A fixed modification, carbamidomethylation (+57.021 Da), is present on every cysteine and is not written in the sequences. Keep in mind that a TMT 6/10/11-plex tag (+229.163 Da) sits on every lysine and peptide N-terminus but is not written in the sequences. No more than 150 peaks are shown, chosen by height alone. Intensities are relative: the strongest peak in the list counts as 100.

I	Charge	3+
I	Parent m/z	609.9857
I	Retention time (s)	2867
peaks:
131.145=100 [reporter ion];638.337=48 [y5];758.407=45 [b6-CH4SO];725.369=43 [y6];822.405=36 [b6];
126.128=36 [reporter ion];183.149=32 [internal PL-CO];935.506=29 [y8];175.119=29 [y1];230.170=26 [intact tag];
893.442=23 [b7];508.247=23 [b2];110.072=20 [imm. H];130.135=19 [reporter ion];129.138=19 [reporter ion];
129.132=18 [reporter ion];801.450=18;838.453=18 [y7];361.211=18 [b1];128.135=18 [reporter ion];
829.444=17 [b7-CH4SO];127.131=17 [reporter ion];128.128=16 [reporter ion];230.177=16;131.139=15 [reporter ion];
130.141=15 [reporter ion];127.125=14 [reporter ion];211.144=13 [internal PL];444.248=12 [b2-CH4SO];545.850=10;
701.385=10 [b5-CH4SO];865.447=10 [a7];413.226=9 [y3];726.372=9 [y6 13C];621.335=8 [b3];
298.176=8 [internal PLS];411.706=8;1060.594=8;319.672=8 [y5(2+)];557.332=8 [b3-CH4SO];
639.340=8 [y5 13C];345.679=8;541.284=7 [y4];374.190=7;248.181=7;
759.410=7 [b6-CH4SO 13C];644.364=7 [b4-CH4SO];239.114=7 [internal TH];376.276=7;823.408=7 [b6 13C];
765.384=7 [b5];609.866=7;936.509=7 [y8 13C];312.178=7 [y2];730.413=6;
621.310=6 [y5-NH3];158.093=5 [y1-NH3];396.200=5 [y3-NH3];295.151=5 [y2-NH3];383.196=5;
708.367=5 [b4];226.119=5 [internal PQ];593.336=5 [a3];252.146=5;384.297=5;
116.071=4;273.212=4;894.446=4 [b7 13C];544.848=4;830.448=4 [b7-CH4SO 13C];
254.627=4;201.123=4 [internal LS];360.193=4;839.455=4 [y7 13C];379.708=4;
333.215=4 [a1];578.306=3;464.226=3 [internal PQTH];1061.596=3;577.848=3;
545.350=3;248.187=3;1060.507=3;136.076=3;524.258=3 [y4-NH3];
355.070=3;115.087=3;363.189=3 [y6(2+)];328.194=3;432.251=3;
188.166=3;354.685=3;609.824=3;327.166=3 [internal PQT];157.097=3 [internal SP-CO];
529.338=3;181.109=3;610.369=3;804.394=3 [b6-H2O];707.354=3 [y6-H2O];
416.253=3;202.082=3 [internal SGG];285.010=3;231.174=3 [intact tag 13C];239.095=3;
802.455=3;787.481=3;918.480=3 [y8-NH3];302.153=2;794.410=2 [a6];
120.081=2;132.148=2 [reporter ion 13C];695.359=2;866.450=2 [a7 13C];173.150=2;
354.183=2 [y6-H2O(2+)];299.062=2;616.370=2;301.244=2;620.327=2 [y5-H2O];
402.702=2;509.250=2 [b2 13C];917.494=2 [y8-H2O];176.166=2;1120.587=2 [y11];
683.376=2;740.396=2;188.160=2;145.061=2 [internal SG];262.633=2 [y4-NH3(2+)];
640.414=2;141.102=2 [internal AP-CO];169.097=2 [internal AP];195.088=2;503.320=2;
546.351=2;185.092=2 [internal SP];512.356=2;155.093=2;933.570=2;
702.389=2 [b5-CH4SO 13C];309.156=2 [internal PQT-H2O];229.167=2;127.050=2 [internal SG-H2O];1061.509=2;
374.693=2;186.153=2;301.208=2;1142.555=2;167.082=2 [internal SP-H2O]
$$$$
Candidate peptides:
#1 MM[Oxidation]LSGGAPLSPQTHR | 0.98
Modified residues: oxidation on M2; Calculated mass: 1826.9334 Da; Precursor error: +1.0 ppm; Matched intensity: 79%; Cleavages seen: 14 of 14; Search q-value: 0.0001; Measured neutral mass: 1826.935 Da

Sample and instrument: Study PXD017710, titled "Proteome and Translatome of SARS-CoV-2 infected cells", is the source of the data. Organism: Homo sapiens. The sample: run type: fraction series; material: cells; fraction: 8. Protease used: trypsin. The fragmentation method was HCD, and the measurements were made on Q Exactive HF.